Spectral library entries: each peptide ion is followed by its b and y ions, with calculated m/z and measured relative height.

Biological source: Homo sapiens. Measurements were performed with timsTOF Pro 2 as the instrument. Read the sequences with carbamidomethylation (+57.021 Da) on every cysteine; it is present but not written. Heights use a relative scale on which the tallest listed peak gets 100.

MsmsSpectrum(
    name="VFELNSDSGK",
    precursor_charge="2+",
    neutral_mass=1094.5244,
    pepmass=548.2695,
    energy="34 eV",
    masses=np.array([247.144, 291.166, 376.187, 406.193, 493.225, 607.268, 720.352, 849.395, 996.463]),
    heights=np.array([20, 74, 49, 97, 94, 100, 58, 76, 25]),
    ann=["b2", "y3", "b3", "y4", "y5", "y6", "y7", "y8", "y9"]
)

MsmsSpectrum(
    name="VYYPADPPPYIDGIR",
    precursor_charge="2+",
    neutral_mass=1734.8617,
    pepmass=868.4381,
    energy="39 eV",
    masses=np.array([263.139, 345.224, 426.202, 523.255, 573.336, 594.292, 709.319, 736.399, 806.372, 833.452, 903.425, 930.504, 1027.557, 1142.584, 1213.621, 1310.674]),
    heights=np.array([45, 15, 100, 15, 39, 40, 44, 62, 45, 32, 38, 43, 77, 29, 32, 26]),
    ann=["b2", "y3", "b3", "b4", "y5", "b5", "b6", "y6", "b7", "y7", "b8", "y8", "y9", "y10", "y11", "y12"]
)

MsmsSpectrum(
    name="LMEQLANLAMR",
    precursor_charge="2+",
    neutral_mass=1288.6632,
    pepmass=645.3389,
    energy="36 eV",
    masses=np.array([306.159, 377.197, 490.281, 502.233, 604.324, 615.317, 675.361, 686.354, 788.445, 916.503, 1045.546]),
    heights=np.array([80, 67, 100, 78, 46, 49, 84, 41, 49, 59, 29]),
    ann=["y2", "y3", "y4", "b4", "y5", "b5", "y6", "b6", "y7", "y8", "y9"]
)